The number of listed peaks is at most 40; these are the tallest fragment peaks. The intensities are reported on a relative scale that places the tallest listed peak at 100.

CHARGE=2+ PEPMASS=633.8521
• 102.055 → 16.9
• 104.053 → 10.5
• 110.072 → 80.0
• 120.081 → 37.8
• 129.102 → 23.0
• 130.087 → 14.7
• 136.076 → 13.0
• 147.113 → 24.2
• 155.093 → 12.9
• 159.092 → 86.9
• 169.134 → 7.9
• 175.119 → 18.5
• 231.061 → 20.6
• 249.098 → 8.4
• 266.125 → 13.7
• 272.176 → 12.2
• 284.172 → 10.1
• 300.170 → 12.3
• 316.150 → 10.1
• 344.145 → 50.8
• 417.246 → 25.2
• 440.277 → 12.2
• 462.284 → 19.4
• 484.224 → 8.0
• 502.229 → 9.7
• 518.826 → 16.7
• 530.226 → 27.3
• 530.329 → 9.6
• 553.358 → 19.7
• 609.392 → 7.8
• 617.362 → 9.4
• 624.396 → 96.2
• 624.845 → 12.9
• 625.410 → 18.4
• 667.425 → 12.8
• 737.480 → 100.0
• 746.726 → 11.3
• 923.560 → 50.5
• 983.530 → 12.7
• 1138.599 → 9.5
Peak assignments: y1 (147.11), y2 (284.17), y3 (440.28), y4 (553.36), y5 (624.40), y6 (737.48), y7 (923.56), y7++ (462.28), y8++ (518.83), b2 (231.06), b3 (344.15), b4 (530.23), b8 (983.53), y1-H2O (129.10), y1-NH3 (130.09), a3 (316.15), a4 (502.23), precursor-H2O++ (624.85), internal LW-CO (272.18), internal LW (300.17), imm H (110.07), imm W (159.09)
Peptide: DDLWIALRHK (prob. 0.99)
PTMs: none | Molecular formula: C58H91N17O15 | Calculated mass: 1265.6881 Da | Precursor error: +1.3 ppm | Explained intensity: 74% | Cleavages seen: 8 of 9 | Source protein: Syntaxin-binding protein 1 (Stxbp1, O08599) | Taxon: Mus musculus | Precursor neutral mass: 1265.690 Da | Specificity: one end was not made by the enzyme | Order not shown by the fragments: none

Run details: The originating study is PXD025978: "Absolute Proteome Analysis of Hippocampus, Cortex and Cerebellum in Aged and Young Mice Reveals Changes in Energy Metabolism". The sample is from Mus musculus. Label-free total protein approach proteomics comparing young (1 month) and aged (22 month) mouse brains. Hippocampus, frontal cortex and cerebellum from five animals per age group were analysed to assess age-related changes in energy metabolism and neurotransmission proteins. Proteins were proteolysed with trypsin. Fragmentation was carried out by HCD, with Q Exactive HF as the instrument.